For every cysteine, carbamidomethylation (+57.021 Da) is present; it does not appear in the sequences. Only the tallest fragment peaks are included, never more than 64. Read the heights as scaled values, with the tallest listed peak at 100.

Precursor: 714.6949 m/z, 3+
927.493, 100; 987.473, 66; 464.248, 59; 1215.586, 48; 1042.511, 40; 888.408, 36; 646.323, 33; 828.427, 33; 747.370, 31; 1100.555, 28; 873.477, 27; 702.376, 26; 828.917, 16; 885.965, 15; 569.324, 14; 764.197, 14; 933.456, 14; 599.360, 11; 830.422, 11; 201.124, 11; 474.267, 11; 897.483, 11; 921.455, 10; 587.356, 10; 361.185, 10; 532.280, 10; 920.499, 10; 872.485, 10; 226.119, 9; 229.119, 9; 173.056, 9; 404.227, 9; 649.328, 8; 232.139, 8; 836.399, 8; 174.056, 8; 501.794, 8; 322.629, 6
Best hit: (+43.01)-ESIRETEVIDPQDLLEGR
P(correct): 99%
Precursor error: +1.3 ppm; Cleavages seen: 11 of 17; Neutral mass: 2141.063 Da; Order not fixed by the main ion series: S2-E7, G17-R18
What each peak is:
  927.493 y8
  987.473 b8
  464.248 y8 2+
  1215.586 b10
  1042.511 y9
  888.408 b7
  1100.555 b9
  702.376 y6
  830.422 y7
  201.124 int(SI)
  474.267 y4
  587.356 y5
  361.185 y3
  226.119 int(PQ)
  229.119 int(EV)
  173.056 b1
  232.139 y2

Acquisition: Species sampled: Homo sapiens. Conditions of this sample: strain: U2OS; extract: His10-SUMO-2 conjugate purification (denaturing). Tandem mass spectra were obtained by HCD.